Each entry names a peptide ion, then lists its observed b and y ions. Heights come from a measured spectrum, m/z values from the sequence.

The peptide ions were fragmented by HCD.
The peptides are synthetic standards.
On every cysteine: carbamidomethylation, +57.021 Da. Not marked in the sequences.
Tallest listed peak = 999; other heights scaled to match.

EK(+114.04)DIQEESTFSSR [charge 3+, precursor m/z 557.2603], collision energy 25
[175.12 30] <y1> | [248.63 50] <y4^2+> | [262.15 70] <y2> | [299.15 50] <y5^2+> | [300.65 20] <b4^2+> | [342.67 50] <y6^2+> | [349.18 410] <y3> | [364.68 70] <b5^2+> |
[372.19 60] <b2> | [407.19 20] <y7^2+> | [429.20 120] <b6^2+> | [471.71 10] <y8^2+> | [487.21 40] <b3> | [493.72 70] <b7^2+> | [496.25 689] <y4> | [535.74 10] <y9^2+> |
[537.24 20] <b8^2+> | [597.30 509] <y5> | [600.30 120] <b4> | [684.33 999] <y6> | [728.36 220] <b5> | [813.37 330] <y7> | [857.40 230] <b6> | [942.42 300] <y8> |
[986.44 90] <b7> | [1073.47 20] <b8> | [1174.52 20] <b9>

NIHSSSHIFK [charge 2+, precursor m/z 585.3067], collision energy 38
[147.11 589] <y1> | [228.13 100] <b2> | [294.18 999] <y2> | [365.19 330] <b3> | [382.18 460] <b7^2+> | [407.27 160] <y3> | [438.72 40] <b8^2+> | [452.23 90] <b4> |
[471.74 440] <y8^2+> | [512.25 450] <b9^2+> | [528.29 30] <y9^2+> | [539.26 70] <b5> | [544.32 100] <y4> | [626.29 200] <b6> | [718.39 170] <y6> | [763.35 310] <b7> |
[805.42 569] <y7> | [876.43 40] <b8> | [942.48 330] <y8>

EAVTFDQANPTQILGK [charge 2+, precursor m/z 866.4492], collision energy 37
[147.11 120] <y1> | [201.09 999] <b2> | [204.13 579] <y2> | [300.16 190] <b3> | [317.22 470] <y3> | [401.20 100] <b4> | [430.30 290] <y4> | [548.27 20] <b5> |
[558.36 110] <y5> | [659.41 50] <y6> | [663.30 10] <b6> | [756.46 579] <y7> | [791.36 10] <b7> | [862.39 10] <b8> | [870.50 170] <y8> | [941.54 120] <y9> |
[1069.60 40] <y10> | [1184.63 90] <y11> | [1331.70 40] <y12> | [1432.74 40] <y13>

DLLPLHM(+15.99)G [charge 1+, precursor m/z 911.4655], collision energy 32
[223.07 60] <y2> | [229.12 190] <b2> | [342.20 160] <b3> | [360.13 719] <y3> | [439.26 160] <b4> | [473.22 60] <y4> | [552.34 60] <b5> | [570.27 999] <y5> |
[683.35 60] <y6> | [689.40 280] <b6> | [836.43 70] <b7>

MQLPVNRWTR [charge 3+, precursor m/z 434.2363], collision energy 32
[175.12 300] <y1> | [260.11 310] <b2> | [366.70 40] <y5^2+> | [373.19 20] <b3> | [416.23 60] <y6^2+> | [464.76 999] <y7^2+> | [521.30 779] <y8^2+> | [585.33 330] <y9^2+> |
[618.35 20] <y4> | [732.39 40] <y5> | [831.46 20] <y6> | [928.51 30] <y7>